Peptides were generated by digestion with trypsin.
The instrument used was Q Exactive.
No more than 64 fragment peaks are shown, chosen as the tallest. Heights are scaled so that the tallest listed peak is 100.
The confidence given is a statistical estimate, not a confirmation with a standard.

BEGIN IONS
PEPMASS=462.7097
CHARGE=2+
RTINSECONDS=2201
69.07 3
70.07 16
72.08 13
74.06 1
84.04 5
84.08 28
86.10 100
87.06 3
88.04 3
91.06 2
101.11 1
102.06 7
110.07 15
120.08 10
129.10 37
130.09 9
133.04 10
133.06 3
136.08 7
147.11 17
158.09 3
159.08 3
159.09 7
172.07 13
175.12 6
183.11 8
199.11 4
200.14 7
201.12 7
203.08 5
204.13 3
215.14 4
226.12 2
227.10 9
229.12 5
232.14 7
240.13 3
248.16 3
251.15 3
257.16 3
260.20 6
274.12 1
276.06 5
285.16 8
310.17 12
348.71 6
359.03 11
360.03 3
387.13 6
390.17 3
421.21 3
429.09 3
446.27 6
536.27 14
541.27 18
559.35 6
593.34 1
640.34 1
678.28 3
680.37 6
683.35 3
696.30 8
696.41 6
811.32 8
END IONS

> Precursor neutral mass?
The neutral mass is 923.405 Da, from (m/z − 1.00728) × 2.

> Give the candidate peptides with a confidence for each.
#1 LDC[Carbamidomethyl]PEYK [0.98]

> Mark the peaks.
86.10: L/I immonium
129.10: y1-H2O
84.08: K-NH3 immonium
147.11: y1
70.07: P immonium
536.27: y4
310.17: y2
133.04: C(cam) immonium
130.09: y1-NH3
696.30: y5
811.32: y6
201.12: a2
102.06: E immonium
136.08: Y immonium
387.13: internal-C[Carbamidomethyl]PE
84.04: E-H2O immonium
229.12: b2
390.17: internal-PEY
678.28: y5-H2O
421.21: y3-H2O
88.04: D immonium
101.11: K immonium

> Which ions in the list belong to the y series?
y1, y2, y4, y5 and y6.

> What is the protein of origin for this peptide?
Heme-binding protein 2 (MEDL_12342, A0A8S3QLT2), residues 68 to 74.

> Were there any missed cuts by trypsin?
No, none.